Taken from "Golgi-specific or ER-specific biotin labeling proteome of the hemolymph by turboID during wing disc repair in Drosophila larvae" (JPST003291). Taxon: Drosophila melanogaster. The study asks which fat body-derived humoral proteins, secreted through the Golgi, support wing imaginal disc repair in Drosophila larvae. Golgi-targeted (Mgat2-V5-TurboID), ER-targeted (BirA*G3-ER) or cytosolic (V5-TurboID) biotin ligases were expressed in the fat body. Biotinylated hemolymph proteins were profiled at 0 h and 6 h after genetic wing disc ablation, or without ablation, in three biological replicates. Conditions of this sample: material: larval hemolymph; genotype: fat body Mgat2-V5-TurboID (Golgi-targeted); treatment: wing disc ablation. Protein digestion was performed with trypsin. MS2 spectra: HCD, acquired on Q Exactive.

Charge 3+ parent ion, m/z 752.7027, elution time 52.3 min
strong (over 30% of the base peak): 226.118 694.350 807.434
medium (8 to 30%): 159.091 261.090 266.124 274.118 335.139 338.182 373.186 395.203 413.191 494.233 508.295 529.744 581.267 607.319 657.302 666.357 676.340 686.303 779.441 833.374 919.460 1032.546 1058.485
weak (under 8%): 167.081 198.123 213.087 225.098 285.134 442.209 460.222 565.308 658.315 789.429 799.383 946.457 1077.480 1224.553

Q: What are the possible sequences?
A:
* LSHGLGEIPQFSWFHQIEM, near certain

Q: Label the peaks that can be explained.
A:
imm W 159.091
PQ-28 internal 198.123
SH internal 225.098
PQ internal 226.118
y2-18 261.090
HQ internal 266.124
SW internal 274.118
FH internal 285.134
b3 338.182
PQF internal 373.186
b4 395.203
FHQ internal 413.191
PQFS internal 460.222
b6 565.308
y5 657.302
a7 666.357
b7-18 676.340
b7 694.350
a8 779.441
b8-18 789.429
b8 807.434
b10 1032.546
y8 1077.480
y9 1224.553

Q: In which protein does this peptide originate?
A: Larval serum protein 1 alpha chain (Lsp1alpha, P11995), residues 370 to 388.

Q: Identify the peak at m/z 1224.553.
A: The ion at m/z 1224.553 is y9, corresponding to the last 9 residues (FSWFHQIEM), charge 1+.